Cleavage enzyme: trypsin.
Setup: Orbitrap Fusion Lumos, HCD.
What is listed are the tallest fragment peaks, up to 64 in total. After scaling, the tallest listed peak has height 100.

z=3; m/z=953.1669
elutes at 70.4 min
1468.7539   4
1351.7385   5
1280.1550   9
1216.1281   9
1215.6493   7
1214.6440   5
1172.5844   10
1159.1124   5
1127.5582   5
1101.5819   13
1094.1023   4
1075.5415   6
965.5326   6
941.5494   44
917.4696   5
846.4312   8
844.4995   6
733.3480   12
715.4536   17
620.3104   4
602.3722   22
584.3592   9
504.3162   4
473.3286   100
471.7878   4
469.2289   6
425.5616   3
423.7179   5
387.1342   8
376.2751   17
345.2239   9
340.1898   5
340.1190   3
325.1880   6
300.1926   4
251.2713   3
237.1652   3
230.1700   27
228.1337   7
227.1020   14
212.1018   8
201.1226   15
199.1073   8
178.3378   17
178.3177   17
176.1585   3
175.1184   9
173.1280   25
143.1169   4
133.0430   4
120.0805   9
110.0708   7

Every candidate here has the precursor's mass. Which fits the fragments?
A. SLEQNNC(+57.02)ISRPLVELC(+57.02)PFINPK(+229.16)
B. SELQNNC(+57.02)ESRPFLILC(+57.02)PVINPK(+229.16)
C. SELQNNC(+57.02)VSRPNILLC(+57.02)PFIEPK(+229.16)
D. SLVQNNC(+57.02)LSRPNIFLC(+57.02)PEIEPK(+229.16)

D

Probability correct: 99%
Fragment ions: imm(F) 120.08 | imm(C(cam)) 133.04 | a(2) 173.13 | int. PE-28 199.11 | b(2) 201.12 | int. PN 212.10 | int. PE 227.10 | int. VQ 228.13 | whole tag 230.17 | y(2)^2+ 237.17 | b(3) 300.19 | int. PNI 325.19 | y(1) 376.28 | int. C(+57.02)PE 387.13 | int. PEIE 469.23 | y(2) 473.33 | y(3)-18 584.36 | y(3) 602.37 | y(4) 715.45 | y(5) 844.50 | y(6) 941.55 | y(7) 1101.58 | b(10) 1172.58